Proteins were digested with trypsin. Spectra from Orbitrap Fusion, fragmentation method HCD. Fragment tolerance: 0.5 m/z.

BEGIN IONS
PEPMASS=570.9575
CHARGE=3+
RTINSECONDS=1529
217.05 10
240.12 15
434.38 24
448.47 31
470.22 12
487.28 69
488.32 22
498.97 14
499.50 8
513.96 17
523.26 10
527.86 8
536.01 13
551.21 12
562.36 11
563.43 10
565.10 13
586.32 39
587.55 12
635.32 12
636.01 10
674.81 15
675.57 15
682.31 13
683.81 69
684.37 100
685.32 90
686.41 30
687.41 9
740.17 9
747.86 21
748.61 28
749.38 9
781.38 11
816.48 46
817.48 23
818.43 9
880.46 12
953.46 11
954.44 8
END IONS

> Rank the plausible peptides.
1. SEKPSQTHMVVPSQR [confident]

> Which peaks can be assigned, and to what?
487.28,y_4
586.32,y_5
816.48,y_7
953.46,y_8
527.86,y_9++
635.32,y_11++
683.81,y_12++
747.86,y_13++
217.05,b_2
448.47,b_8++
513.96,b_9++
470.22,y_4-NH3 or b_13+++
565.10,p-H2O+++
488.32,y_4 13C
817.48,y_7 13C
954.44,y_8 13C